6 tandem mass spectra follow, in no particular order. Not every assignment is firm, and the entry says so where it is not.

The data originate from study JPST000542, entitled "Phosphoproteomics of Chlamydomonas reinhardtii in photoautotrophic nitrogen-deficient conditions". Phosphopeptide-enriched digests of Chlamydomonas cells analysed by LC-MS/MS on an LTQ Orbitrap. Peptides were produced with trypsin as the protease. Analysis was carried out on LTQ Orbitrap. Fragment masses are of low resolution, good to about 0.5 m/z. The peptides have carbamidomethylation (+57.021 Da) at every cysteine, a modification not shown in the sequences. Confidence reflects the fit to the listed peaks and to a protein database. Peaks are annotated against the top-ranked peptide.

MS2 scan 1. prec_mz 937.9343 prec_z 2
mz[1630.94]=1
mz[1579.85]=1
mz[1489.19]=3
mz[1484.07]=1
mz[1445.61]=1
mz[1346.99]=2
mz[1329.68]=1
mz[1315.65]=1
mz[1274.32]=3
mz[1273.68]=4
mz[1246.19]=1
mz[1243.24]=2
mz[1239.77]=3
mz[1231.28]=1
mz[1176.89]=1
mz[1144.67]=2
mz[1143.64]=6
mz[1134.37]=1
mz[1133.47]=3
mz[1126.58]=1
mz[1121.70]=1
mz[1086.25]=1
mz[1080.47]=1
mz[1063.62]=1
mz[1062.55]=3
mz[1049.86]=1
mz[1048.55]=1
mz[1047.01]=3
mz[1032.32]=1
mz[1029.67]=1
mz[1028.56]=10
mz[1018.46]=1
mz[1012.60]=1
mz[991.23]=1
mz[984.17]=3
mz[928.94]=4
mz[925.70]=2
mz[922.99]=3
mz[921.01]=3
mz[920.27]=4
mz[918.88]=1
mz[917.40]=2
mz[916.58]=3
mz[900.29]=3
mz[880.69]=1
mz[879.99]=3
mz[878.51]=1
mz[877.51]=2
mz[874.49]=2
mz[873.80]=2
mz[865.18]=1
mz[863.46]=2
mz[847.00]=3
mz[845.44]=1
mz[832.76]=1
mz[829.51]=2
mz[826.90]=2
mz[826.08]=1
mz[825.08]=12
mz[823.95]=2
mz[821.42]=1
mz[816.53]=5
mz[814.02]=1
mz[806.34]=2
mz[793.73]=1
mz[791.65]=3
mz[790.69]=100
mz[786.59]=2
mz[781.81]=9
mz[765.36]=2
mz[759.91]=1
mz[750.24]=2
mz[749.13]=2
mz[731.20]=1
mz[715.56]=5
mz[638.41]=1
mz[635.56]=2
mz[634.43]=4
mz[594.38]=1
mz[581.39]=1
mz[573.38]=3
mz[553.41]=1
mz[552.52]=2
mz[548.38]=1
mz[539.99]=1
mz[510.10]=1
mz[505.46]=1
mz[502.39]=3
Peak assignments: 502.39 y6, 573.38 y7, 634.43 b7-H3PO4, 635.56 b7-H3PO4 M+1, 715.56 y9, 781.81 y19-H2O++ or y19-NH3++, 786.59 y10, 790.69 y19++, 825.08 y20-H3PO4++, 877.51 b10-H3PO4, 878.51 b10-H3PO4 M+1, 928.94 parent-H2O++, 1028.56 y14, 1029.67 y14 M+1, 1062.55 b13-H3PO4, 1063.62 b13-H3PO4 M+1, 1133.47 b14-H3PO4, 1134.37 b14-H3PO4 M+1, 1143.64 y15, 1144.67 y15 M+1
Peptide: GAS[Phospho]PPLEDGAGGAAAAAAAAAK (confidence 0.99)
Molecular formula: C75H124N23O31P | Error: -1.6 ppm | Order not shown by the fragments: G1-S3, P4-E7, G9-G12, A17-K22

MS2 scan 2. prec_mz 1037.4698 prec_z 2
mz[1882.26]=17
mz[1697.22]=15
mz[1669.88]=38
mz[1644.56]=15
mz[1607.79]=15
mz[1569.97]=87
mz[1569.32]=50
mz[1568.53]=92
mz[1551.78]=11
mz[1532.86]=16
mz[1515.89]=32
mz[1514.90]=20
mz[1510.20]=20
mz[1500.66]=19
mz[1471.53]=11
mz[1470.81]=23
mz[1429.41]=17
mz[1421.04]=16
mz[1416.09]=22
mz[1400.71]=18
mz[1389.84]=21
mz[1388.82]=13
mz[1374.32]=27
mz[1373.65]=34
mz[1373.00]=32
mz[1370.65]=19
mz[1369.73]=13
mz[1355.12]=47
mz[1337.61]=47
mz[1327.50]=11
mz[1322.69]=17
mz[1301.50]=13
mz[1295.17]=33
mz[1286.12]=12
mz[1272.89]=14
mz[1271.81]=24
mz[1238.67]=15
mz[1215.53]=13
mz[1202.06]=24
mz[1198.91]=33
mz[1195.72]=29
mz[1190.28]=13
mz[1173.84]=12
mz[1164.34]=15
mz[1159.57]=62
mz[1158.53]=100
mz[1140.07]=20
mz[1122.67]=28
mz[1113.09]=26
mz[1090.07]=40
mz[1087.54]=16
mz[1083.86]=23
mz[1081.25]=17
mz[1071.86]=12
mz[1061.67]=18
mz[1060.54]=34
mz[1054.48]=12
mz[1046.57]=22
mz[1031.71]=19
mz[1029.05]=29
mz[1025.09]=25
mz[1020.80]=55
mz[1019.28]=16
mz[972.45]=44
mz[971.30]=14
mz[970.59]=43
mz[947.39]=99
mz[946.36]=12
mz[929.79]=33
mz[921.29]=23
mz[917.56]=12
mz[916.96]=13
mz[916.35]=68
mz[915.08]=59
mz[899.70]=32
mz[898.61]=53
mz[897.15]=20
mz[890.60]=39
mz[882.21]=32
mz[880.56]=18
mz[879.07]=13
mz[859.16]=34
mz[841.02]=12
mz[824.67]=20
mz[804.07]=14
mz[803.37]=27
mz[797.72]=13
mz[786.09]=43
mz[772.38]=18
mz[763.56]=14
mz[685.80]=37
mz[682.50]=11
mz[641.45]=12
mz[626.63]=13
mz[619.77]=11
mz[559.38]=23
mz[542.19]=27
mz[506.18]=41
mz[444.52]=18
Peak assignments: 506.18 b4, 542.19 y4, 772.38 y6, 803.37 b7, 859.16 y7, 915.08 y17-H3PO4++, 916.35 b8, 947.39 y9-H3PO4, 971.30 y8-NH3, 1060.54 y10-H3PO4, 1061.67 y10-H3PO4 M+1, 1158.53 y10, 1159.57 y10 M+1, 1215.53 b11, 1373.65 y13-H3PO4, 1470.81 y14-H3PO4, 1471.53 y13, 1568.53 y14, 1669.88 y15
Peptide: FQETPVTIIGESDDSLS[Phospho]R (confidence 0.65); alternatively FQETPVTIIGESDDS[Phospho]LSR (confidence 0.30)
Localization is not certain.

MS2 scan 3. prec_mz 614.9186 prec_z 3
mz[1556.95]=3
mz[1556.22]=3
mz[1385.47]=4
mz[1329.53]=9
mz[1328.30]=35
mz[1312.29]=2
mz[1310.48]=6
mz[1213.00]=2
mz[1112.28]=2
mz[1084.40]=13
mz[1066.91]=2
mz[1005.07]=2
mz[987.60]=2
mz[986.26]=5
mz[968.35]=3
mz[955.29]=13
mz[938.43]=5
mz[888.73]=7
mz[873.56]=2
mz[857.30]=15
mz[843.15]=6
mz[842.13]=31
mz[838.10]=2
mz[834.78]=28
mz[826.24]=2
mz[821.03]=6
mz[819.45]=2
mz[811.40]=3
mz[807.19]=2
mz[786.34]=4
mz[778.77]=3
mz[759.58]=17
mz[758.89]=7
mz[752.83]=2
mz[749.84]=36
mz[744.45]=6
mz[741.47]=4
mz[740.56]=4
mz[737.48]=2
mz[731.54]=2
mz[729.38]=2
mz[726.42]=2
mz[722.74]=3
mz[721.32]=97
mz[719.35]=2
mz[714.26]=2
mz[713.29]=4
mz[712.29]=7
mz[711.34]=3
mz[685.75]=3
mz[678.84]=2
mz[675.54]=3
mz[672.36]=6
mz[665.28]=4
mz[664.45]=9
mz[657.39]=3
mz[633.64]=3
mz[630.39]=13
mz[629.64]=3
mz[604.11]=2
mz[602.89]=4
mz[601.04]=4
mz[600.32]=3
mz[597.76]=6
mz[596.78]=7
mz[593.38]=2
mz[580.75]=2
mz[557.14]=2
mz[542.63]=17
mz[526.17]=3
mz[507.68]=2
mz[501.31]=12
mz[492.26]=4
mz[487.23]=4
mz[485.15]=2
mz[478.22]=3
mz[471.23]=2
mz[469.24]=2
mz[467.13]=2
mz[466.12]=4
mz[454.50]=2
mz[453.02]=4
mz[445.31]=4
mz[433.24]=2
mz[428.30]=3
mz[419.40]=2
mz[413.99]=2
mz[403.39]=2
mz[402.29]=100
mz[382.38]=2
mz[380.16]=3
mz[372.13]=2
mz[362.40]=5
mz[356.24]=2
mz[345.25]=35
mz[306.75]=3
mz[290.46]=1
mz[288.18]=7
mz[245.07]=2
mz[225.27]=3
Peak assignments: 288.18 y2, 345.25 y3, 380.16 y7++, 402.29 y4, 403.39 y4 M+1, 478.22 b7++, 501.31 y9++, 542.63 b8++, 630.39 y6, 664.45 b10++, 672.36 b11-H3PO4++, 712.29 b11-H2O++, 721.32 b11++, 749.84 b12++, 759.58 y7, 834.78 b14++, 842.13 b6, 843.15 b6 M+1, 857.30 b7-H3PO4, 955.29 b7, 1084.40 b8, 1310.48 b10-H2O, 1328.30 b10
Peptide: WDS[Phospho]DEELEEDLGGLR (confidence 0.99)
Molecular formula: C74H112N19O34P | Error: -0.9 ppm | Order not shown by the fragments: W1-E6

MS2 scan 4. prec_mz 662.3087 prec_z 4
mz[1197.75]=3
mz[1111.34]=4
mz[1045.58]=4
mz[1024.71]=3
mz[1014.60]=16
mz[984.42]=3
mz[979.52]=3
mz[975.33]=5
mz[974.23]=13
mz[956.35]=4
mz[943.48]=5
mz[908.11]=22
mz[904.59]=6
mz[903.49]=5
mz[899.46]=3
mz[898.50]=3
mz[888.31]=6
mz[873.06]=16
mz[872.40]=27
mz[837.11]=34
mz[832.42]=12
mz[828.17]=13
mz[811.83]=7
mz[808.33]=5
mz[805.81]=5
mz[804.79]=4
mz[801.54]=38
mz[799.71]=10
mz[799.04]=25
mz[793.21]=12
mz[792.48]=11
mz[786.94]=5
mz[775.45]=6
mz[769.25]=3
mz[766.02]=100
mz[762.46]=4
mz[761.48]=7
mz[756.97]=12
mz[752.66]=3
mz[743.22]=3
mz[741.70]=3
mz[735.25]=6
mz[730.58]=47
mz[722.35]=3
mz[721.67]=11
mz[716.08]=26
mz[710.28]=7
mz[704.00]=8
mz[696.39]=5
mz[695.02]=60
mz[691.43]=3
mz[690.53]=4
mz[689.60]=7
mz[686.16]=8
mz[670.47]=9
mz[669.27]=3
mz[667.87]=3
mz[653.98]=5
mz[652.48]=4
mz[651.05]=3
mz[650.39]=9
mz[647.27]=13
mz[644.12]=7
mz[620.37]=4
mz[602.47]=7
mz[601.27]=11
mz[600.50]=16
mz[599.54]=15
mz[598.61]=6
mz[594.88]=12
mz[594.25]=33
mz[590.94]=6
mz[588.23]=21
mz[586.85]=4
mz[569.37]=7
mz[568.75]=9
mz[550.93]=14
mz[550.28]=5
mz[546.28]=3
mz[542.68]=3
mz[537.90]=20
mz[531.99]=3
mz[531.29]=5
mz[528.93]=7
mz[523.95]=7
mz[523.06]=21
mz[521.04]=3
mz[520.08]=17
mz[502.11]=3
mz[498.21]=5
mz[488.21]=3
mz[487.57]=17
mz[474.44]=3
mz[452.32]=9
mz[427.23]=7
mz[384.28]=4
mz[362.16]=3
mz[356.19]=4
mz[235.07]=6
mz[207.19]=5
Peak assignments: 235.07 b2, 362.16 y4, 452.32 b10++, 520.08 b5, 521.04 b5 M+1, 568.75 y12++, 594.25 b14++, 695.02 y14++, 730.58 y15++, 766.02 y16++, 793.21 b19-H3PO4++ or y17-NH3++, 801.54 y17++, 808.33 y9, 832.42 b9, 837.11 y18++, 872.40 y19++, 903.49 b10, 908.11 y20++, 943.48 y21++, 956.35 b11-H2O, 974.23 b11, 975.33 b11 M+1, 1014.60 y23++
Peptide: SFADVVAAAAAAAAAAT[Phospho]GDRTSNSGAGSK (confidence 0.50); alternatively SFADVVAAAAAAAAAATGDRTS[Phospho]NSGAGSK (confidence 0.20); alternatively SFADVVAAAAAAAAAATGDRTSNS[Phospho]GAGSK (confidence 0.15); alternatively SFADVVAAAAAAAAAATGDRT[Phospho]SNSGAGSK (confidence 0.05)
Localization is not certain.

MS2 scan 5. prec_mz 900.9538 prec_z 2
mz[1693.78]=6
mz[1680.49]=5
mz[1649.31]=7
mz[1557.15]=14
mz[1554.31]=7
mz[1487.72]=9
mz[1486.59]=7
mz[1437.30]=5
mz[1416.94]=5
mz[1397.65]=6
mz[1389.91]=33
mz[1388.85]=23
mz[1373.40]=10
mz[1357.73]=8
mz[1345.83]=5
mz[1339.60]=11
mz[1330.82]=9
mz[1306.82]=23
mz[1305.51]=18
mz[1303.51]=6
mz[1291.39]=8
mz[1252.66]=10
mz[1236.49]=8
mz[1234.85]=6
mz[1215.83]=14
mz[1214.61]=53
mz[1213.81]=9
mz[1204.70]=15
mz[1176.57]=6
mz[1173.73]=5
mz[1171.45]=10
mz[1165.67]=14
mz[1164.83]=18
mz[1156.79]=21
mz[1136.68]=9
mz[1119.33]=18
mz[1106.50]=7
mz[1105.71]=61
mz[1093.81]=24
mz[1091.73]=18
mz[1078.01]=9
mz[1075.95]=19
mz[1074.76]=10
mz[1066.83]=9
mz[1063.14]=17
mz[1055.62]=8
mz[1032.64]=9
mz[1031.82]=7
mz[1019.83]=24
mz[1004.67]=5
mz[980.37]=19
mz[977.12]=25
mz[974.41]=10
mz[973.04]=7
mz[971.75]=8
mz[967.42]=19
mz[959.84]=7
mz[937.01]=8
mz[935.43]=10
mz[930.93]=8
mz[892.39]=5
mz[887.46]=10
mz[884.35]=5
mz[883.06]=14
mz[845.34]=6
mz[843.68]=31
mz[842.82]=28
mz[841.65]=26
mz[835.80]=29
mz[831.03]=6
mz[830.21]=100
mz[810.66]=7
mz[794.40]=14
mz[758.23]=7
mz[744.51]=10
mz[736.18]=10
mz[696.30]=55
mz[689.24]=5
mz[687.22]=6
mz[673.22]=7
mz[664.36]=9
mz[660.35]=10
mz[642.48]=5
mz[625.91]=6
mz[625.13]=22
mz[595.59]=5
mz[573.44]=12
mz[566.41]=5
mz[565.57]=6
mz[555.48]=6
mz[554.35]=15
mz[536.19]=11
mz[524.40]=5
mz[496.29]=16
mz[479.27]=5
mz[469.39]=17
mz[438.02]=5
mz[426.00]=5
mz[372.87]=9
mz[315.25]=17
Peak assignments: 315.25 y3, 479.27 b4-NH3, 496.29 b4, 625.13 y7, 696.30 y8 or b6, 794.40 b8-H3PO4, 1105.71 y13, 1176.57 b12, 1305.51 y15, 1388.85 b16-H3PO4 or y16-H2O, 1397.65 b15-H2O, 1486.59 b16
Peptide: GRT[Phospho]TAEPVAAAAPAAAPAK (confidence 0.95); alternatively GRTT[Phospho]AEPVAAAAPAAAPAK (confidence 0.05)
Localization is not certain.
Molecular formula: C74H126N23O27P | Error: -0.0 ppm | Order not shown by the fragments: G1-T4, A5-E6, P7-A12, P13-A16, P17-K19

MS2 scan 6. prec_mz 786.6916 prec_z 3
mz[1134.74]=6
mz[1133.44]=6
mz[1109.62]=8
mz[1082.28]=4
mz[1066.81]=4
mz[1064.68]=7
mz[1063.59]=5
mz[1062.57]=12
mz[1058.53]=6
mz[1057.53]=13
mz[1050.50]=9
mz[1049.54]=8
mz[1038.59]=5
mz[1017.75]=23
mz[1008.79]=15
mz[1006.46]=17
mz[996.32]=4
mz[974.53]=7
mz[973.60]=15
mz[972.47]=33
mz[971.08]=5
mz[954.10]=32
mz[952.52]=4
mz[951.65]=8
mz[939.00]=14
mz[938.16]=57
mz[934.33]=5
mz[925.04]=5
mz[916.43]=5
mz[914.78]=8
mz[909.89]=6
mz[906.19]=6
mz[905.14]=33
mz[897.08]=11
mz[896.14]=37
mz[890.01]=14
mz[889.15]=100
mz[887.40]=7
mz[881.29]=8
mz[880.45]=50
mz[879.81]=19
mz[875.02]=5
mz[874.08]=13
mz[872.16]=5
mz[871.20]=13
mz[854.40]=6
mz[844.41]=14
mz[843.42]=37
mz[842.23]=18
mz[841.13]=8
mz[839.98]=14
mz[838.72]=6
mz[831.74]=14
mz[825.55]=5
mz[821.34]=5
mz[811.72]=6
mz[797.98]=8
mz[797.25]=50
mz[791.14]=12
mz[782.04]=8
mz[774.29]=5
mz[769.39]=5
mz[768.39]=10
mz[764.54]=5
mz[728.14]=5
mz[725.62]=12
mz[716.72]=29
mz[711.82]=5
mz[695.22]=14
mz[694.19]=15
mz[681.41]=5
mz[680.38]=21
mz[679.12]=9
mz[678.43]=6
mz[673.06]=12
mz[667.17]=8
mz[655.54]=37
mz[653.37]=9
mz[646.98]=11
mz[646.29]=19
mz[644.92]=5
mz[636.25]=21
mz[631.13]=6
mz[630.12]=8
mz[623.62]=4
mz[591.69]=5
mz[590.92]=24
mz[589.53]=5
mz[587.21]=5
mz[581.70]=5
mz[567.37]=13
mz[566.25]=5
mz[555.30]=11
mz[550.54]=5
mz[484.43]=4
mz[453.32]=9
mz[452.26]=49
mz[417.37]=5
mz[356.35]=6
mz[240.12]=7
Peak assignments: 356.35 b3, 452.26 y4, 453.32 y4 M+1, 484.43 b4, 555.30 y9++, 567.37 y5, 590.92 y10++, 644.92 b12-H3PO4++, 655.54 y11++, 680.38 y6, 681.41 y6 M+1, 694.19 b12++, 791.14 b14-H3PO4++, 797.25 y14-H3PO4++, 839.98 b14++, 843.42 y7, 844.41 y7 M+1, 889.15 y16-H3PO4++ or y15++, 896.14 b15++, 905.14 b16-H3PO4++, 916.43 b8-H2O, 938.16 y16++, 951.65 b9-H3PO4, 952.52 b9-H3PO4 M+1, 954.10 b16++, 972.47 y8, 973.60 y8 M+1, 1017.75 y18-H3PO4++, 1049.54 b9, 1109.62 y9
Peptide: ILEKPSS[Phospho]VDEAHEYIDGYGR (confidence 0.50); alternatively ILEKPS[Phospho]SVDEAHEYIDGYGR (confidence 0.45)
Localization is not certain.